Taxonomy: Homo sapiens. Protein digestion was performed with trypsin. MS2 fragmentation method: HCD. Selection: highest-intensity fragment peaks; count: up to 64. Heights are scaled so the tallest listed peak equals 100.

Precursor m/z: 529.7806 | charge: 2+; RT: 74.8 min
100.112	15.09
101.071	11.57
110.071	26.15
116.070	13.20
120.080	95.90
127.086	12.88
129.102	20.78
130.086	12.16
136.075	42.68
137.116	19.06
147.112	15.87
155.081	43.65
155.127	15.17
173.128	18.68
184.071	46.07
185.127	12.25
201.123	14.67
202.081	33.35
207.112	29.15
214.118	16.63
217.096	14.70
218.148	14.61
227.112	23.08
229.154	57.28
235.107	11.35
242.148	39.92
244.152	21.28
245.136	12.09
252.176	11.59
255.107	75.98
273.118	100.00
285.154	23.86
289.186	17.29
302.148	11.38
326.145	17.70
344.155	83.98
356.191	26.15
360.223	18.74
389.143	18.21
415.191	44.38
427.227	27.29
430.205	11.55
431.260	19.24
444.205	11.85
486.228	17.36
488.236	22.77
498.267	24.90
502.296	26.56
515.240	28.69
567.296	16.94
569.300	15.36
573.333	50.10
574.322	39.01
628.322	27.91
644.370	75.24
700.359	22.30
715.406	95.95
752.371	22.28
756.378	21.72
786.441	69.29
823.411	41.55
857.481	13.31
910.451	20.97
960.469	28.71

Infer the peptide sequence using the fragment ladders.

The precursor at m/z 529.7806 with charge 2+ has a neutral mass of 1057.547 Da.

In the y series, reading runs from the C-terminus and begins at water plus a proton (19.018):
y1 147.112: +128.094 = K
y2 218.148: +71.036 = A
y3 289.186: +71.038 = A
y4 360.223: +71.037 = A
y5 431.260: +71.037 = A
y6 502.296: +71.036 = A
y7 573.333: +71.037 = A
y8 644.370: +71.037 = A
y9 715.406: +71.036 = A
y10 786.441: +71.035 = A
y11 857.481: +71.040 = A
Difference between MH+ and the last y ion: 201.07 = a gap that could be N + S

The b series goes from the N-terminus, and its starting value is a proton (1.007):
b2 202.081: +201.074 = a gap that could be N + S
b3 273.118: +71.037 = A
b4 344.155: +71.037 = A
b5 415.191: +71.036 = A
b6 486.228: +71.037 = A

These singly charged ions give only part of the sequence: {201.074}AAAAAAAAAAK.

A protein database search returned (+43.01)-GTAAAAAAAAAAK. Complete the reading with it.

201.074 Da is (+43.01)-GT, whose residues add up to 201.075.
Whole peptide: calculated 1057.552 Da, measured 1057.547.

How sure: 99%
Peak labels: y1-H2O (129.102), y1-NH3 (130.086), y1 (147.112), b2-H2O (184.071), y2-NH3 (201.123), b2 (202.081), internal-AAA (214.118), y2 (218.148), b3-H2O (255.107), b3 (273.118), internal-AAAA (285.154), y3 (289.186), b4-H2O (326.145), b4 (344.155), y4 (360.223), b5 (415.191), y5 (431.260), b6 (486.228), y6 (502.296), y7 (573.333), y8 (644.370), y9 (715.406), b10-H2O (752.371), y10 (786.441), y11 (857.481)